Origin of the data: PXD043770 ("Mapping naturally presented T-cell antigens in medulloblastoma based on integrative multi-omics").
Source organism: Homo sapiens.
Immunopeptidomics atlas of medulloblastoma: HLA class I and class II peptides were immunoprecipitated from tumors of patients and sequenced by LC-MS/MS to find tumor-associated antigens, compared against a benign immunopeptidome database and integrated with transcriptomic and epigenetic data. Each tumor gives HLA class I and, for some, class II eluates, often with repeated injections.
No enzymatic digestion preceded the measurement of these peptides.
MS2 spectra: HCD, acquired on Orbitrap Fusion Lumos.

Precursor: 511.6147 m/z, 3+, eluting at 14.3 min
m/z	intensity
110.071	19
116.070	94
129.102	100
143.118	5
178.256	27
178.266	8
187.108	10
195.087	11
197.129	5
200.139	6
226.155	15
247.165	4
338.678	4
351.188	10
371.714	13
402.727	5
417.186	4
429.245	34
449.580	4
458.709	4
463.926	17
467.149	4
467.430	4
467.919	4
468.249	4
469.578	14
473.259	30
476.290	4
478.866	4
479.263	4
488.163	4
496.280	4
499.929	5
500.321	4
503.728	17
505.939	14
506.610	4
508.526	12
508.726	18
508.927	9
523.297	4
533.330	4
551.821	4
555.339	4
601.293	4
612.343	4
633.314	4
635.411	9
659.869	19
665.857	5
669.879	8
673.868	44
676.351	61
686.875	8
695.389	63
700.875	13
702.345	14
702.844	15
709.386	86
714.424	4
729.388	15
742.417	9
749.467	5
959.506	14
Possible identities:
* GHRPLDKKREEAP | 99%
PTMs: none | Formula: C65H109N23O20 | Theoretical neutral mass: 1531.8219 Da | Matched intensity: 44% | Cleavages seen: 7 of 12 | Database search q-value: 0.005 | Protein: Fibrinogen beta chain (FGB, P02675) | Organism: Homo sapiens | Observed mass: 1531.822 Da | Residues whose order the peaks leave open: G1-H2, P4-D6, R9-E11
Ions assigned:
| m/z | ion |
|---|---|
| 116.07 | y1 +P |
| 187.11 | y2 +A |
| 601.29 | y5 +REE |
| 729.39 | y6 +K |
| 429.25 | y7 2+ +K |
| 669.88 | y11 2+ |
| 195.09 | b2 +GH |
| 351.19 | b3 +R |
| 676.35 | b6 +PLD |
| 338.68 | b6 2+ |
| 402.73 | b7 2+ +K |
| 673.87 | b11 2+ |
| 709.39 | b12 2+ +A |
| 700.88 | b12-NH3 2+ |
| 505.94 | precursor-NH3 3+ |
| 110.07 | H immonium |